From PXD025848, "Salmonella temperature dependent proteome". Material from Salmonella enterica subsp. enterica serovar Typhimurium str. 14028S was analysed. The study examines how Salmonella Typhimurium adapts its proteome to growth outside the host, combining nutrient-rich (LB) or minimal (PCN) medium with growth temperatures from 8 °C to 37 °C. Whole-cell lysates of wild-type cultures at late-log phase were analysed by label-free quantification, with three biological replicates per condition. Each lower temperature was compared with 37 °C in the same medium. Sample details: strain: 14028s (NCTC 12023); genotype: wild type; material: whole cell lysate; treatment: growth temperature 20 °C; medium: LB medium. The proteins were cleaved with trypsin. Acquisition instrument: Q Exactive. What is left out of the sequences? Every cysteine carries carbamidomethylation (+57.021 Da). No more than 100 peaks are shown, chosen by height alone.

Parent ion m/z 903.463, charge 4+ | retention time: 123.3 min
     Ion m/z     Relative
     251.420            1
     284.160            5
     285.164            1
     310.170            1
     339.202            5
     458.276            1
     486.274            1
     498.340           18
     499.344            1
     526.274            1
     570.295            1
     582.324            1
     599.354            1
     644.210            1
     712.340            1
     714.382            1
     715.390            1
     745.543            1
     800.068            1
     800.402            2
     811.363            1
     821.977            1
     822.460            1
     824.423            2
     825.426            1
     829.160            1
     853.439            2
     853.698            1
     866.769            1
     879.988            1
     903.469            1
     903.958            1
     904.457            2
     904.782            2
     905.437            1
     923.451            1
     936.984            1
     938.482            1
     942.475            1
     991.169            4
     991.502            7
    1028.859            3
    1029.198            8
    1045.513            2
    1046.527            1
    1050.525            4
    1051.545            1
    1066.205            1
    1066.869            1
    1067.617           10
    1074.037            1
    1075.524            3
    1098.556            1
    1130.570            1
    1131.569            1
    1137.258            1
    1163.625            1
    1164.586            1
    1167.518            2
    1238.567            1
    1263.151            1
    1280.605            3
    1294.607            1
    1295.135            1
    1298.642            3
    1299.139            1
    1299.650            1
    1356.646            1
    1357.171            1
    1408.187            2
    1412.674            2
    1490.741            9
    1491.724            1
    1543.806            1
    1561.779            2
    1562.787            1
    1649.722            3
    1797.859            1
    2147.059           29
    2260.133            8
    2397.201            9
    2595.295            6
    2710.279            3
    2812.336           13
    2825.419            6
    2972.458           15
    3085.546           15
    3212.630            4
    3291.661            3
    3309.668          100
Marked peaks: 498.340: y4; 1067.617: y10; 821.977: y15++; 936.984: y17++; 1045.513: y19++; 2147.059: y20; 1074.037: y20++; 2260.133: y21; 1130.570: y21++; 2397.201: y22; 1263.151: y23++; 1298.642: y24++; 991.169: y27+++; 1028.859: y28+++; 3212.630: y29; 3309.668: y30; 3291.661: y30-H2O; 284.160: b3-H2O; 1561.779: b15-NH3; 1490.741: b28-H2O++; 903.469: precursor++++; 339.202: internal PQI; 486.274: internal PQIF; 599.354: internal PQIFI; 714.382: internal PQIFID; 285.164: b3-H2O M+1; 499.344: y4 M+1; 715.390: internal PQIFID M+1; 991.502: y27+++ M+1; 1029.198: y28+++ M+1; 1299.139: y24++ M+1; 1299.650: y24++ M+2; 1562.787: b15-NH3 M+1
Best candidate: TTVPQIFIDAQHIGGCDDLYALDARGGLDPLLR (90%)
Modified residues: only the fixed ones
Chemical formula: C159H252N44O50S
Calculated mass: 3609.8250 Da
Share of listed intensity explained: 67%
Precursor neutral mass: 3609.823 Da
Order not shown by the fragments: T1-V3, F7-D9, G15-C16, L19-D23, A24-D29, P30-R33